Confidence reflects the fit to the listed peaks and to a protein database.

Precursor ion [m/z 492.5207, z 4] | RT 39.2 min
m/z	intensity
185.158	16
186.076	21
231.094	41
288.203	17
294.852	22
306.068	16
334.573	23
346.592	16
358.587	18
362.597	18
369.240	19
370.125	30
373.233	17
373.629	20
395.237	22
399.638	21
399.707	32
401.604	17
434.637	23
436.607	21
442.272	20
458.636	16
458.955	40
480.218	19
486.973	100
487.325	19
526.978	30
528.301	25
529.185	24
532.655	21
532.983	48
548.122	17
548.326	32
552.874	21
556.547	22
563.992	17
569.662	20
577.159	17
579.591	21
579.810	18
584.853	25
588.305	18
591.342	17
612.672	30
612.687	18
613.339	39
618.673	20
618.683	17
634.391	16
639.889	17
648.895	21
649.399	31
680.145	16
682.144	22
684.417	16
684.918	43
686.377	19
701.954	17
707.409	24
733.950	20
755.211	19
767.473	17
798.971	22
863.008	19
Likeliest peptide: [Acetyl]-AEEEVAKLEKHLM[Oxidation]LLR
Conf.: 0.90
Mods: acetylation on the N-terminus and oxidation on M13 | Elemental formula: C86H147N23O27S | Share of listed intensity explained: 17% | Backbone bonds with an ion: 9 of 15 | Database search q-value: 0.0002 | From protein: Rabankyrin-5 (Ankfy1, Q810B6) | Location: 2-17 | Observed mass: 1966.054 Da
Fragment ions:
288.203: y2
528.301: y8 2+
532.655: y13 3+
548.326: y4
584.853: y9 2+
618.673: y15 3+
639.889: y10-H2O 2+
648.895: y10 2+
649.399: y10 2+ iso1
684.417: y11 2+
701.954: y12-CH4SO 2+
733.950: y12 2+

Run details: The sample under study is from Mus musculus. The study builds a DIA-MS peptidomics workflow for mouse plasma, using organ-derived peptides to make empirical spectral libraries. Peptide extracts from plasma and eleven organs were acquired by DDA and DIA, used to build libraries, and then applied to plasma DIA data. The samples were not digested with a protease. The measurements were made on timsTOF HT.